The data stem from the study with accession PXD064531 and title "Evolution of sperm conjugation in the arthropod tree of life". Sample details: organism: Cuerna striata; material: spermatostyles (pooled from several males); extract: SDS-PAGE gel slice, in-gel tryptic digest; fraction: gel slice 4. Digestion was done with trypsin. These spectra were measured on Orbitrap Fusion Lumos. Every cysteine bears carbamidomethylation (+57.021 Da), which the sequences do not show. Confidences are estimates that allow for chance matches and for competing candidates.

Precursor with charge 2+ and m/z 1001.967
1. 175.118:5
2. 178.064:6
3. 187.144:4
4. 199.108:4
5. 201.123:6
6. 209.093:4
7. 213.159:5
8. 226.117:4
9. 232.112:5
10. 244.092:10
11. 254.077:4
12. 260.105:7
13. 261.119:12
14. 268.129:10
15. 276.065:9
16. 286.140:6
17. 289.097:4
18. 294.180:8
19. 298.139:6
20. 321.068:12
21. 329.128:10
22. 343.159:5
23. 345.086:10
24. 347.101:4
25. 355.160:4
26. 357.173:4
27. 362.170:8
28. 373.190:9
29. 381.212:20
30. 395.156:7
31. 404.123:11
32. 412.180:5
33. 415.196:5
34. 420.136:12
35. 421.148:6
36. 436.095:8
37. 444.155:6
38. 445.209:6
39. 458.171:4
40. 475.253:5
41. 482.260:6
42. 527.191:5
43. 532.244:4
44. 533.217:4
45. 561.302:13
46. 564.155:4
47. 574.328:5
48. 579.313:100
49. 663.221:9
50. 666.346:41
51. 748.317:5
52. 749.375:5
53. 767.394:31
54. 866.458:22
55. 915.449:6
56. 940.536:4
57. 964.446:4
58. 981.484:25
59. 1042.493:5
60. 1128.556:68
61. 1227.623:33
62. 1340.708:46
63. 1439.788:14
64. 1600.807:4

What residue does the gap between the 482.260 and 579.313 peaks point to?
Gap 97.053: proline (P), residue mass 97.053.

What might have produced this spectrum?
GADCCVLVFDVTSPTSFK (0.99)

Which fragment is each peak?
ion	m/z
y5	579.313
y10	1128.556
y12	1340.708
y6	666.346
y11	1227.623
y7	767.394
y9	981.484
y8	866.458
y3	381.212
y13	1439.788
y5-H2O	561.302
internal CC	321.068
internal CCV	420.136
b4	404.123
b3	244.092
internal TSP-H2O	268.129
b6	663.221
internal CVL	373.190
internal DC	276.065
internal VFD	362.170
y2	294.180
internal DCC	436.095
internal CV	260.105
internal VT	201.123
internal TSP	286.140
y4	482.260
internal LVFD	475.253
internal VL	213.159
internal CV-CO	232.112
y7-H2O	749.375
internal PT	199.108
internal CCVL	533.217
b5	564.155
internal ADC	347.101